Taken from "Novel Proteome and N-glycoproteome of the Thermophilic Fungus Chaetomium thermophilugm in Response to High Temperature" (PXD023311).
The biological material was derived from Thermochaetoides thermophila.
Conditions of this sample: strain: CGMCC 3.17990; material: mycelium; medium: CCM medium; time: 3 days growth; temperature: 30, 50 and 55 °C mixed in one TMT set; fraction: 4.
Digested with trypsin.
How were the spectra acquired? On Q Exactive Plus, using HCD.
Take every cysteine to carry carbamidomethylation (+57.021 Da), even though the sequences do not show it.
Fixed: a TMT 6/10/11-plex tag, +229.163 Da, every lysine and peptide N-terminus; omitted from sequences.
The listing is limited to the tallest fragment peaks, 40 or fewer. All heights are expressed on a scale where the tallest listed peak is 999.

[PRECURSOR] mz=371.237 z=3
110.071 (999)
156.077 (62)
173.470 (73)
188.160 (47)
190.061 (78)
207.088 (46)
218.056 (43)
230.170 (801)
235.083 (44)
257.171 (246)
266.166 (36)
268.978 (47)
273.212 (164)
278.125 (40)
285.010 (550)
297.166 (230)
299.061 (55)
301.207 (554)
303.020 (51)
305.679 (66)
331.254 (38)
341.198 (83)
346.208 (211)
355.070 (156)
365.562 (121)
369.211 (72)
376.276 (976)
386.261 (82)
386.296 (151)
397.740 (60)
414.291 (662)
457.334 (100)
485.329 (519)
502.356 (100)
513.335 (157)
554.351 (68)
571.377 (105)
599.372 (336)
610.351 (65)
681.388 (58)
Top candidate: AGGLAHK
Estimated probability: 75%
Could also be: -
Measured neutral mass: 1110.689 Da
What each peak is:
110.071 (999) <imm(H)>
156.077 (62) <?>
173.470 (73) <?>
188.160 (47) <?>
190.061 (78) <?>
207.088 (46) <?>
218.056 (43) <?>
230.170 (801) <whole tag>
235.083 (44) <?>
257.171 (246) <y2++>
266.166 (36) <?>
268.978 (47) <?>
273.212 (164) <a1+>
278.125 (40) <?>
285.010 (550) <?>
297.166 (230) <?>
299.061 (55) <?>
301.207 (554) <b1+>
303.020 (51) <?>
305.679 (66) <?>
331.254 (38) <?>
341.198 (83) <?>
346.208 (211) <?>
355.070 (156) <?>
365.562 (121) <p-NH3+++>
369.211 (72) <?>
376.276 (976) <y1+>
386.261 (82) <?>
386.296 (151) <?>
397.740 (60) <y6-NH3++>
414.291 (662) <?>
457.334 (100) <?>
485.329 (519) <?>
502.356 (100) <?>
513.335 (157) <y2+>
554.351 (68) <?>
571.377 (105) <a5+>
599.372 (336) <b5+>
610.351 (65) <?>
681.388 (58) <?>